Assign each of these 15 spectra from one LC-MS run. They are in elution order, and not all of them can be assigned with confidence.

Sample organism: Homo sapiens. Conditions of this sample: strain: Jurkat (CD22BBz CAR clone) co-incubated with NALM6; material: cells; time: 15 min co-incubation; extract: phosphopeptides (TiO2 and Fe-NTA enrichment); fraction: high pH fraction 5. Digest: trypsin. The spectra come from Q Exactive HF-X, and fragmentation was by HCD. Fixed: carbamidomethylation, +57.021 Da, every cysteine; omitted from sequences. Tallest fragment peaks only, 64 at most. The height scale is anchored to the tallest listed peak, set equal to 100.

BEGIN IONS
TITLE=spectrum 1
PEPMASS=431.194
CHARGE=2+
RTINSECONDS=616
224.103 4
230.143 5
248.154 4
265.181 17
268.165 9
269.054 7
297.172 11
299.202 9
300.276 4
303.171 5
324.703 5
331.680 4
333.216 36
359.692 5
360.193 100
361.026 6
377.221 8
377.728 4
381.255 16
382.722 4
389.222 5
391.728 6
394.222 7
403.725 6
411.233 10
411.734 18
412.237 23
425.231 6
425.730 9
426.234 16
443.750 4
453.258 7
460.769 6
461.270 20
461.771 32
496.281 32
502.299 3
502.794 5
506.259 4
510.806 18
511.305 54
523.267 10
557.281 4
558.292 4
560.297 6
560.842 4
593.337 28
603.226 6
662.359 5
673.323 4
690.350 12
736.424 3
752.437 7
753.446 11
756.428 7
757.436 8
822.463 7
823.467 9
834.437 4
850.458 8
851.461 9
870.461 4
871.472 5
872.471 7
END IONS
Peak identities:
ion	m/z
y3 +SLR(+6)	381.255
y4 +D	496.281
y5 +P	593.337
y5(2+)	297.172
b2 +TS(ph)	269.054
y6-H3PO4	662.359
y6-H3PO4(2+)	331.680
Best candidate: TS(ph)PDSLR(+6)
Estimated probability: 30%

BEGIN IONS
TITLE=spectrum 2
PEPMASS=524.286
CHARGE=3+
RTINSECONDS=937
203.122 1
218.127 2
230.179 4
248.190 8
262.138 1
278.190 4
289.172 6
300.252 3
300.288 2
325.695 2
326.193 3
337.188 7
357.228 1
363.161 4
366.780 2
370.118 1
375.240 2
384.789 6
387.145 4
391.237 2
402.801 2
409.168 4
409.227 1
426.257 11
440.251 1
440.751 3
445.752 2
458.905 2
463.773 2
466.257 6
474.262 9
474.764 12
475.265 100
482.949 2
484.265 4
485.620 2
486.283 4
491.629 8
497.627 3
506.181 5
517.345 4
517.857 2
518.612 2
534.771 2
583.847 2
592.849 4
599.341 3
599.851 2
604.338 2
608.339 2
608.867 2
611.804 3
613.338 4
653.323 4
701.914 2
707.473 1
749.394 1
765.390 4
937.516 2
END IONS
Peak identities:
ion	m/z
y2 +PK(+4)	248.190
y11(2+)	592.849
b3 +GR(+6)S(ph)	387.145
b9(2+)	534.771
b11(2+) +PG	611.804
y2-H2O	230.179
y5-NH3	486.283
y11-H2O(2+)	583.847
b2-NH3	203.122
b3-H3PO4	289.172
b3-NH3	370.118
b12-H3PO4(2+)	613.338
b12-H2O(2+)	653.323
p-H3PO4(3+)	491.629
p-NH3(3+)	518.612
Best candidate: GR(+6)S(ph)PPER(+6)PVPGTPK(+4)
Estimated probability: 50%

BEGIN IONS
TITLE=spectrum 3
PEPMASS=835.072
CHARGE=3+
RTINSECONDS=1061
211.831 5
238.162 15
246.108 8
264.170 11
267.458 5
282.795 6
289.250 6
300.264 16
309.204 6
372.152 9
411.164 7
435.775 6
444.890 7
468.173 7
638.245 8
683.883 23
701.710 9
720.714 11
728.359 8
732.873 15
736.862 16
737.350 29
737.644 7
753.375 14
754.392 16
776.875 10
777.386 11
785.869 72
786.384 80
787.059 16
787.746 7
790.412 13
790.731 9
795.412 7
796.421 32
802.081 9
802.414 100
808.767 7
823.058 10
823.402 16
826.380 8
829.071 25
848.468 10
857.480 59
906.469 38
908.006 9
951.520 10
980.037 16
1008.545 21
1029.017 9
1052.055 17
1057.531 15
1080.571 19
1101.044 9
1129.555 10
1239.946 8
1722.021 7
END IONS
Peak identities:
ion	m/z
y2 +GR(+6)	238.162
y14(2+)	732.873
y17(2+) +PHI	906.469
y20(2+) +GST	1029.017
y21(2+) +G	1057.531
y22(2+) +S	1101.044
y23(2+) +G	1129.555
y23(3+)	753.375
y24(3+) +T	787.059
b3 +SGT	246.108
y14-H3PO4(2+)	683.883
y17-H3PO4(2+)	857.480
y18-H3PO4(2+)	908.006
y19-H3PO4(2+)	951.520
y20-H3PO4(2+)	980.037
y21-H3PO4(2+)	1008.545
y22-H3PO4(2+)	1052.055
y23-H3PO4(2+)	1080.571
b5-H2O	372.152
p-H3PO4(3+)	802.414
p-H2O(3+)	829.071
Best candidate: SGTGSGGSTPHISGPGPGR(+6)PSS(ph)K(+4)EGR(+6)
Estimated probability: 30%
Next best: SGTGSGGSTPHISGPGPGR(+6)PS(ph)SK(+4)EGR(+6) (prob. 30%); SGTGSGGSTPHIS(ph)GPGPGR(+6)PSSK(+4)EGR(+6) (prob. 30%)
The doubt is over which residue is modified.

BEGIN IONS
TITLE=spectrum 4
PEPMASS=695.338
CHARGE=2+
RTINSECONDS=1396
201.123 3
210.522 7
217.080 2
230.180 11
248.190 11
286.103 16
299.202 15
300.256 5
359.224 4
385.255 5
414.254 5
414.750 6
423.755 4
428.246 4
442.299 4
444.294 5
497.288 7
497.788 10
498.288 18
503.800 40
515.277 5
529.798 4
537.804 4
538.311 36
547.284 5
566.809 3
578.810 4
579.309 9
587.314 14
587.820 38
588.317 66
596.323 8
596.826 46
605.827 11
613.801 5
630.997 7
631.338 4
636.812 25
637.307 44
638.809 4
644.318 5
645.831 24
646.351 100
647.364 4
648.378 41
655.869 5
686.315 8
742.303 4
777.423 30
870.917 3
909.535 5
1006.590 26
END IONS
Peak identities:
ion	m/z
y5	648.378
y6 +E	777.423
y7 +K(+4)	909.535
y8 +P	1006.590
y8(2+)	503.800
b2 +SE	217.080
b6	742.303
y9-H3PO4(2+)	538.311
b3-H3PO4	286.103
b5-H3PO4	515.277
b6-H3PO4	644.318
p-H3PO4(2+)	646.351
int. PK(+4)E	359.224
Best candidate: SES(ph)PK(+4)EPEQLR(+6)
Estimated probability: 98%
Molecular formula: C48[13C]6H87[2H]4N16O24P
Matched intensity: 40%
Order taken from the database: S1-E2, P7-R11

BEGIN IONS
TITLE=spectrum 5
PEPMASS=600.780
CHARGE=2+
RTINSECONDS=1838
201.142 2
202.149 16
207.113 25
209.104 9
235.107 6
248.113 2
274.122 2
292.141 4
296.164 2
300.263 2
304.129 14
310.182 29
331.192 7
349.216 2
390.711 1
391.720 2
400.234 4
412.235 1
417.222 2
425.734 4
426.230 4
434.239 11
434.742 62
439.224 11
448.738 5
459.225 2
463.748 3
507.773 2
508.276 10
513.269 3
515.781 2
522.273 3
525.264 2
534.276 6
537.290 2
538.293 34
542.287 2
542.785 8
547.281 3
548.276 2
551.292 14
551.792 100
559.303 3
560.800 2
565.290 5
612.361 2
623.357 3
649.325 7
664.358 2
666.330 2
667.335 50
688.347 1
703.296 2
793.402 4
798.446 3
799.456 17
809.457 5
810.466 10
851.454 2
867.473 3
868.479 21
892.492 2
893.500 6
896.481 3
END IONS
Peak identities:
ion	m/z
y2 +ER(+6)	310.182
y3 +E	439.224
y4 +V	538.293
y5 +E	667.335
y6 +K(+4)	799.456
y6(2+)	400.234
b2 +SF	235.107
y5-H2O	649.325
y6-NH3(2+)	391.720
y7-H3PO4	868.479
y7-H3PO4(2+)	434.742
y8-H3PO4(2+)	508.276
b3-H3PO4	304.129
b5-H3PO4	565.290
b6-H3PO4	664.358
b7-H3PO4	793.402
a2	207.113
p-H3PO4(2+)	551.792
Best candidate: SFS(ph)K(+4)EVEER(+6)
Estimated probability: 99%
Molecular formula: C41[13C]6H72[2H]4N13O21P
Matched intensity: 70%
Order taken from the database: S1-F2, E8-R9

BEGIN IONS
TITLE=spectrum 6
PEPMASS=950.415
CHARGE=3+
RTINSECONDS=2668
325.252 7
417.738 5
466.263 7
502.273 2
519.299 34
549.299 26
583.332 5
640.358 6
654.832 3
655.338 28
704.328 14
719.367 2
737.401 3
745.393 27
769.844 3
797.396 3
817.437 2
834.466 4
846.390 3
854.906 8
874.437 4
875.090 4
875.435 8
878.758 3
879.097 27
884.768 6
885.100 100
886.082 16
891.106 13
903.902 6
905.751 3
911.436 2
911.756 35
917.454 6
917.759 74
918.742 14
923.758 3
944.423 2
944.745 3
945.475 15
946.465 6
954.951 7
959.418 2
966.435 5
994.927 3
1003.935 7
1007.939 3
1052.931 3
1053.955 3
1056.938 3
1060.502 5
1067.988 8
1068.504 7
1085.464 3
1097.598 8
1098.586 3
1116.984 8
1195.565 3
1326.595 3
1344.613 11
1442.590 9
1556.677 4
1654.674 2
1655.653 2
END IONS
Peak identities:
ion	m/z
y5	519.299
y7 +PE	745.393
y8 +E	874.437
y9 +A	945.475
y10 +D	1060.502
y14	1442.590
y16 +PD	1654.674
b2 +R(+6)R(+6)	325.252
b4 +EE	583.332
b5 +G	640.358
b6 +P	737.401
b7 +P	834.466
b7(2+)	417.738
b8(2+) +P	466.263
b10 +PS(ph)	1195.565
b12(2+) +PD	704.328
b19(2+)	1052.931
y5-NH3	502.273
y14-H3PO4	1344.613
y16-H3PO4	1556.677
y20-H3PO4(2+)	1007.939
b7-NH3	817.437
b10-H3PO4	1097.598
b10-H3PO4(2+)	549.299
b12-H3PO4(2+)	655.338
b14-H3PO4(2+)	719.367
b16-H3PO4(2+)	846.390
b17-H3PO4(2+)	903.902
b19-H3PO4(2+)	1003.935
b21-H3PO4(2+)	1116.984
p-H3PO4(3+)	917.759
p-H2O(3+)	944.423
p-NH3(3+)	944.745
Best candidate: R(+6)R(+6)EEGPPPPS(ph)PDGASS(ph)DAEPEPPSGR(+6)
Estimated probability: 60%
Next best: R(+6)R(+6)EEGPPPPS(ph)PDGAS(ph)SDAEPEPPSGR(+6) (prob. 35%)
The doubt is over which residue is modified.

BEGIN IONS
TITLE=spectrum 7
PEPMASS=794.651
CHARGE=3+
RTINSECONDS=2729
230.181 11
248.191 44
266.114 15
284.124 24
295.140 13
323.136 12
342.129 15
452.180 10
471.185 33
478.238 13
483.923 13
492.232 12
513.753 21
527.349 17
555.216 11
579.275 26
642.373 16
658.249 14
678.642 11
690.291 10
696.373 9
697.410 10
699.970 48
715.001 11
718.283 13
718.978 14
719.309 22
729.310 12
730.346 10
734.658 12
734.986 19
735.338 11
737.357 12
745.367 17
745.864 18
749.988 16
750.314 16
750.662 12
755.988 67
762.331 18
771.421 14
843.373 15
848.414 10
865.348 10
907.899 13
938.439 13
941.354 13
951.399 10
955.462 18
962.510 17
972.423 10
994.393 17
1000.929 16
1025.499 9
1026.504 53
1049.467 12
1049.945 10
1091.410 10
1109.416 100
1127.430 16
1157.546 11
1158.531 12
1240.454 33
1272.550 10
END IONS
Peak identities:
ion	m/z
y2 +PK(+4)	248.191
y4 +M(ox)K(+4)	527.349
y5 +D	642.373
y6 +E	771.421
b3 +EGP	284.124
b10	1127.430
y2-H2O	230.181
y8-H3PO4	955.462
y8-H3PO4(2+)	478.238
y9-H3PO4	1026.504
y9-H3PO4(2+)	513.753
y10-H3PO4	1157.546
y10-H3PO4(2+)	579.275
y14-H3PO4(2+)	843.373
y15-H3PO4(2+)	907.899
y16-H3PO4(2+)	972.423
y17-H3PO4(2+)	1000.929
b3-H2O	266.114
b4-H2O	323.136
b5-H2O	452.180
b7-H2O	718.283
b8-H2O	865.348
b9-H2O	994.393
b10-H2O	1109.416
b10-H2O(2+)	555.216
b11-H2O	1240.454
Best candidate: EGPGEEHFEDMAS(ph)DEDM(ox)K(+4)PK(+4)
Estimated probability: 99%
Molecular formula: C94H133[2H]8N24O42PS2
Matched intensity: 48%
Order taken from the database: E1-P3, G4-D10, M11-D14, M17-K18, P19-K20

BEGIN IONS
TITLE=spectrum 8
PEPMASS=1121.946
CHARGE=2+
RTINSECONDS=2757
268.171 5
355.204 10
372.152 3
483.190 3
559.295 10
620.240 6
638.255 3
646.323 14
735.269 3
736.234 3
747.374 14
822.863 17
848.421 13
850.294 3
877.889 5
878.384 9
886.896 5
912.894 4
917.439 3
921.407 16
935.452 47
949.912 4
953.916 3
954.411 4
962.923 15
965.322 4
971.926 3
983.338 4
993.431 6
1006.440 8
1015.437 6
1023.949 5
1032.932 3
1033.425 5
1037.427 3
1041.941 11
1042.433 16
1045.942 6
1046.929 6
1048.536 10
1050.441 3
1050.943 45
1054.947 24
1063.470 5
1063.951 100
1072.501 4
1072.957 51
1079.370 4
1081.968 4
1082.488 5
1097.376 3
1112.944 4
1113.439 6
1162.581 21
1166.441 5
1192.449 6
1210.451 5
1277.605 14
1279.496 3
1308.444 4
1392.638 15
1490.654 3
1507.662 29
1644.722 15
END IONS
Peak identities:
ion	m/z
y2 +SR(+6)	268.171
y3 +S	355.204
y5 +GF	559.295
y6 +S	646.323
y7 +T	747.374
y8 +T	848.421
y9 +S	935.452
y10 +I	1048.536
y11 +N	1162.581
y12 +D	1277.605
y13 +D	1392.638
y14 +D	1507.662
y15 +H	1644.722
y15(2+)	822.863
y16(2+) +Q	886.896
b6	736.234
b11	1308.444
y9-H2O	917.439
y14-NH3	1490.654
y16-H2O(2+)	877.889
y16-NH3(2+)	878.384
y17-H3PO4(2+)	921.407
y18-H3PO4(2+)	971.926
y19-H3PO4(2+)	1015.437
b6-H3PO4	638.255
b9-H3PO4	983.338
b10-H3PO4	1097.376
b11-H3PO4	1210.451
p-H3PO4(2+)	1072.957
p-H2O(2+)	1112.944
p-NH3(2+)	1113.439
Best candidate: DSTS(ph)QHDDDNISTTSGFSSR(+6)
Estimated probability: 90%
Next best: DST(ph)SQHDDDNISTTSGFSSR(+6) (prob. 5%)
The doubt is over which residue is modified.
Molecular formula: C78[13C]6H130N27O43P
Matched intensity: 53%
Order taken from the database: D1-S4, G16-F17, S19-R20

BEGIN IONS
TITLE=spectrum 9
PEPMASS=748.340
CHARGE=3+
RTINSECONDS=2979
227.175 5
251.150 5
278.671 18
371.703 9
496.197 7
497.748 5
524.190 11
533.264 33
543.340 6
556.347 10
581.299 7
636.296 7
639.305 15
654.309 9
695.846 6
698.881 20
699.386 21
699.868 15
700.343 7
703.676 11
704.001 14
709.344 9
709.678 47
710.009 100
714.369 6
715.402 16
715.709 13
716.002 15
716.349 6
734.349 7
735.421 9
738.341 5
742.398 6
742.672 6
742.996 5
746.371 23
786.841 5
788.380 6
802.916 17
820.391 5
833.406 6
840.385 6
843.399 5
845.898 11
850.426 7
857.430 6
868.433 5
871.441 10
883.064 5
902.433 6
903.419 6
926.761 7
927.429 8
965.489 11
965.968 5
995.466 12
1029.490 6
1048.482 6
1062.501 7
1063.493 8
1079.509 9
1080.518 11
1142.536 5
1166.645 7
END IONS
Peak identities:
ion	m/z
y7	840.385
b6	654.309
b8 +TL	868.433
b9 +P	965.489
b10 +D	1080.518
y5-H3PO4(2+)	278.671
y7-H3PO4	742.398
y7-H3PO4(2+)	371.703
y8-H3PO4	857.430
y9-H3PO4(2+)	497.748
y10-H3PO4(2+)	533.264
y12-H3PO4(2+)	639.305
y13-H3PO4(2+)	695.846
y14-H3PO4(2+)	746.371
y15-H3PO4(2+)	802.916
y15-NH3(2+)	843.399
y16-H3PO4(2+)	871.441
b5-NH3	524.190
b6-H2O	636.296
b8-H2O	850.426
b10-H2O	1062.501
b10-NH3	1063.493
b15-NH3(2+)	786.841
p-NH3(3+)	742.672
Best candidate: QSGMHLTLPDAHDADSGS(ph)R(+6)R(+6)
Estimated probability: 50%
Next best: QSGMHLTLPDAHDADS(ph)GSR(+6)R(+6) (prob. 45%)
The doubt is over which residue is modified.

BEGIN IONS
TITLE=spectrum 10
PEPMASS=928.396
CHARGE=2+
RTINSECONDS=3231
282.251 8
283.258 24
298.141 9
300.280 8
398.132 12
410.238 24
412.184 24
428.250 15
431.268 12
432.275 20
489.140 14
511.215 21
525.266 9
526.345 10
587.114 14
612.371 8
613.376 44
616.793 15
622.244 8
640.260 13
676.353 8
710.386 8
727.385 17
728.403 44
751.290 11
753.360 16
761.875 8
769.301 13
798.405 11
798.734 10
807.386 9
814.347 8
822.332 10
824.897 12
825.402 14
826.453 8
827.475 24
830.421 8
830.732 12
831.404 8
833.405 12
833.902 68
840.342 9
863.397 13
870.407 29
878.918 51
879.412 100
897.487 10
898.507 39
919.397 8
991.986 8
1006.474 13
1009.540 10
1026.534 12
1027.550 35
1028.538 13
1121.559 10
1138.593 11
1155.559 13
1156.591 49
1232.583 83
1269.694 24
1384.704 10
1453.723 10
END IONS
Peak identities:
ion	m/z
y2 +K(+4)K(+4)	283.258
y5 +GAD	526.345
y6 +S	613.376
y7 +D	728.403
y8 +V	827.475
y9 +A	898.507
y10 +E	1027.550
y11 +E	1156.591
y13 +DL	1384.704
b5	587.114
y7-H2O	710.386
y10-H2O	1009.540
y14-H3PO4	1453.723
y15-H3PO4(2+)	807.386
b5-H3PO4	489.140
p-H3PO4(2+)	879.412
p-H2O(2+)	919.397
Best candidate: SGCS(ph)DLEEAVDSGADK(+4)K(+4)
Estimated probability: 70%
Next best: S(ph)GCSDLEEAVDSGADK(+4)K(+4) (prob. 25%)
The doubt is over which residue is modified.

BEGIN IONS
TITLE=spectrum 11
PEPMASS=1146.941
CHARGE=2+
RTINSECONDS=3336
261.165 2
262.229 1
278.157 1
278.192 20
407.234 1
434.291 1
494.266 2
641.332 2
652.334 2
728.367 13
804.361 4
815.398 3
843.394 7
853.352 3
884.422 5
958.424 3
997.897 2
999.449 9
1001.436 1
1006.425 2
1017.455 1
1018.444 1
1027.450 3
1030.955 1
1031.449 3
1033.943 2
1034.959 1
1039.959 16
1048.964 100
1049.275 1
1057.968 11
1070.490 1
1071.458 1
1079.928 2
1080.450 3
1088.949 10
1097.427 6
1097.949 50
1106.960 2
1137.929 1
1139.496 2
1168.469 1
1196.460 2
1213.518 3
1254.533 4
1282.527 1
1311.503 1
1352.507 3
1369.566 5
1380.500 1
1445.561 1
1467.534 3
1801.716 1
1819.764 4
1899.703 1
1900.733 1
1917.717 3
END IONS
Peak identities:
ion	m/z
y2 +PR(+6)	278.192
y3 +E	407.234
y4 +S	494.266
y5 +F	641.332
y6 +S	728.367
y7 +D	843.394
y8 +D	958.424
y10 +AS(ph)	1196.460
b6	652.334
b7 +Y	815.398
b9 +S(ph)D	1097.427
b10 +A	1168.469
y2-NH3	261.165
y9-H3PO4	1027.450
y11-H3PO4	1213.518
y12-H3PO4	1380.500
y14-H3PO4(2+)	853.352
y17-H3PO4(2+)	997.897
b8-H3PO4	884.422
b9-H3PO4	999.449
b10-H3PO4	1070.490
b12-H3PO4	1352.507
b13-H3PO4	1467.534
b17-H3PO4	1917.717
p-H3PO4(2+)	1097.949
p-H2O(2+)	1137.929
int. DR(+6)	278.157
Best candidate: LSSSDR(+6)YS(ph)DAS(ph)DDSFSEPR(+6)
Estimated probability: 99%
Molecular formula: C74[13C]12H131N25O44P2
Matched intensity: 45%
Order taken from the database: L1-R6, S8-D9, P18-R19

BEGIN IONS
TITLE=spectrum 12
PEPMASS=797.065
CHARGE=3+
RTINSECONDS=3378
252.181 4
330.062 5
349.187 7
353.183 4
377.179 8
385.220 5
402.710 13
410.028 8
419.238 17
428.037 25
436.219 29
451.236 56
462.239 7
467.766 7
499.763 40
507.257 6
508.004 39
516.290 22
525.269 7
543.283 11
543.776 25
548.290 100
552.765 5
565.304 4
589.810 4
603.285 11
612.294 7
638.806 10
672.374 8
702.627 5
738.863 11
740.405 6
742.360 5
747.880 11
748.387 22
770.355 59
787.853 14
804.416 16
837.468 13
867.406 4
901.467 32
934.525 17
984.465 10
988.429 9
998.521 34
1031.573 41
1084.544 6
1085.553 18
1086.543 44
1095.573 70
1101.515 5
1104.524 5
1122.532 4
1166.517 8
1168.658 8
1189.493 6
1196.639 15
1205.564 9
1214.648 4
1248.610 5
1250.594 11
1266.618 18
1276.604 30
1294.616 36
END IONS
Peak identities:
ion	m/z
y7	804.416
y7(2+)	402.710
y8 +P	901.467
y8(2+)	451.236
y9 +P	998.521
y9(2+)	499.763
y10 +P	1095.573
y10(2+)	548.290
b6	770.355
b7 +P	867.406
b10 +PSA	1122.532
b11(2+) +T	612.294
b12 +A	1294.616
y8-CH4SO	837.468
y8-CH4SO(2+)	419.238
y9-CH4SO	934.525
y9-CH4SO(2+)	467.766
y10-CH4SO	1031.573
y10-CH4SO(2+)	516.290
b4-H3PO4	462.239
b6-H3PO4	672.374
b7-H3PO4(2+)	385.220
b10-H2O	1104.524
b10-H2O(2+)	552.765
b11-H2O	1205.564
b11-H2O(2+)	603.285
b12-H3PO4	1196.639
b12-H2O	1276.604
b12-H2O(2+)	638.806
a6	742.360
a12	1266.618
int. PPPG	349.187
int. PPSA	353.183
int. PPSATA	525.269
Best candidate: TR(+6)S(ph)EPLPPSATAPPPPGPM(ox)QPR(+6)
Estimated probability: 80%
Next best: T(ph)R(+6)SEPLPPSATAPPPPGPM(ox)QPR(+6) (prob. 10%)
The doubt is over which residue is modified.

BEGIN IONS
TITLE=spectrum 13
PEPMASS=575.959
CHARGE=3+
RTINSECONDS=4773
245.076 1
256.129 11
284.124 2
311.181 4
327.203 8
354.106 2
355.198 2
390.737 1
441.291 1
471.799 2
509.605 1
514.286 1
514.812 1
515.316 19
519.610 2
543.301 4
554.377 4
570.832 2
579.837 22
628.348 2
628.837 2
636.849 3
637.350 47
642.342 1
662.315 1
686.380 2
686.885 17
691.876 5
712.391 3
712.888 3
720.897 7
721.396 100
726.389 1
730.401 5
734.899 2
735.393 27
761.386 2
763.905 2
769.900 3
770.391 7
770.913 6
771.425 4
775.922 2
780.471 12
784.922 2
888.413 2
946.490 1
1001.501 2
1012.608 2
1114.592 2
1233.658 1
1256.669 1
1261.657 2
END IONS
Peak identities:
ion	m/z
y3 +IFR(+6)	441.291
y4 +L	554.377
y6 +PE	780.471
y6(2+)	390.737
y7(2+) +R(+6)	471.799
y8(2+) +S	515.316
y9(2+) +E	579.837
y10(2+) +D	637.350
y11(2+) +V	686.885
y12(2+) +S(ph)	770.391
b3 +SVS(ph)	354.106
y2-NH3	311.181
y9-H2O(2+)	570.832
y10-NH3	1256.669
y10-H2O(2+)	628.348
y10-NH3(2+)	628.837
y12-H3PO4(2+)	721.396
y12-H2O(2+)	761.386
b3-H3PO4	256.129
b4-H3PO4	355.198
p-H3PO4(3+)	543.301
int. DE	245.076
Best candidate: SVS(ph)VDESR(+6)PELIFR(+6)
Estimated probability: 95%
Molecular formula: C59[13C]12H117N20O27P
Matched intensity: 72%
Order taken from the database: S1-V2, P9-E10, I12-R14

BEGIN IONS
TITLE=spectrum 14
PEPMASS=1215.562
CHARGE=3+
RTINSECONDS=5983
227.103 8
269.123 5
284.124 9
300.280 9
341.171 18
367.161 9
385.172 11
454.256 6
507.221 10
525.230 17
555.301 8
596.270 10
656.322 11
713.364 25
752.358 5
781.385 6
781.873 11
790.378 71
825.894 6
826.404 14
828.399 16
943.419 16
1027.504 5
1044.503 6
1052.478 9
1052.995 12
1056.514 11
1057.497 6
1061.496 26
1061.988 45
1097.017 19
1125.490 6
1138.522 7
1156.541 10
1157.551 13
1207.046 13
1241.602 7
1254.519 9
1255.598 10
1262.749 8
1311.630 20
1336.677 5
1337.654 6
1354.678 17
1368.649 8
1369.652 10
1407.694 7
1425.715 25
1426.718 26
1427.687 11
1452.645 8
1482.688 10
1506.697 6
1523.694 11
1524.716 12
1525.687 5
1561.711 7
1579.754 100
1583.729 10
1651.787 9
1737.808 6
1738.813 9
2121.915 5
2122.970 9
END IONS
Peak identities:
ion	m/z
y2 +CR(+6)	341.171
y3 +I	454.256
y4 +T	555.301
y6 +SA	713.364
y7 +D	828.399
y8 +D	943.419
y9 +L	1056.514
y10 +T	1157.551
y12 +PG	1311.630
y12(2+)	656.322
y13 +G	1368.649
y15 +GG	1482.688
y16 +P	1579.754
y16(2+)	790.378
y17(2+) +A	825.894
y18 +S	1737.808
y22(2+)	1061.496
y23(2+) +A	1097.017
b12	1125.490
b13 +E	1254.519
b15 +VV	1452.645
b16 +A	1523.694
y16-H2O	1561.711
y16-H2O(2+)	781.385
y16-NH3(2+)	781.873
y22-H2O(2+)	1052.478
y22-NH3(2+)	1052.995
b12-H3PO4	1027.504
b13-H3PO4	1156.541
b14-H3PO4	1255.598
b15-H3PO4	1354.678
b16-H3PO4	1425.715
b18-H3PO4	1651.787
int. PE	227.103
int. PGGG	269.123
int. PEG	284.124
int. PEGT	385.172
y13 13C	1369.652
b16-H3PO4 13C	1426.718
y18 13C	1738.813
Best candidate: LAS(ph)PSGSTSSGLEVVAPEGTSAPGGGPGTLDDSATICR(+6)
Estimated probability: 40%
Next best: LASPSGS(ph)TSSGLEVVAPEGTSAPGGGPGTLDDSATICR(+6) (prob. 15%); LASPS(ph)GSTSSGLEVVAPEGTSAPGGGPGTLDDSATICR(+6) (prob. 15%); LASPSGSTS(ph)SGLEVVAPEGTSAPGGGPGTLDDSATICR(+6) (prob. 10%)
The doubt is over which residue is modified.

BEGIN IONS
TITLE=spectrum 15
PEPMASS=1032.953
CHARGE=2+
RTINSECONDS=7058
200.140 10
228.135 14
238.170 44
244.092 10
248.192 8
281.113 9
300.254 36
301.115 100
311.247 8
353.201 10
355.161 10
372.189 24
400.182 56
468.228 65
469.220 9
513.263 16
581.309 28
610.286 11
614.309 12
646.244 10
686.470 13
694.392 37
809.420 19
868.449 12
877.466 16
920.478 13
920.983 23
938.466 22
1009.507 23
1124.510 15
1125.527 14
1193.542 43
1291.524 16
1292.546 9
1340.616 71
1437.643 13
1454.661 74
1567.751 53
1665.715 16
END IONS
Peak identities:
ion	m/z
y2 +SK(+4)	238.170
y3 +D	353.201
y4 +D	468.228
y5 +I	581.309
y6 +L	694.392
y7 +D	809.420
y8 +E	938.466
y9 +A	1009.507
y10 +D	1124.510
y11 +S(ph)	1291.524
y14 +LNF	1665.715
b3 +GDQ	301.115
b4 +V	400.182
b5 +L	513.263
y11-H3PO4	1193.542
y12-H3PO4	1340.616
y13-H3PO4	1454.661
y14-H3PO4	1567.751
b6-NH3	610.286
a4	372.189
int. QV-CO	200.140
int. QV	228.135
int. DQ	244.092
Best candidate: GDQVLNFS(ph)DAEDLIDDSK(+4)
Estimated probability: 99%
Molecular formula: C83H126[2H]4N21O38P
Matched intensity: 78%
Order taken from the database: G1-Q3, N6-F7, S17-K18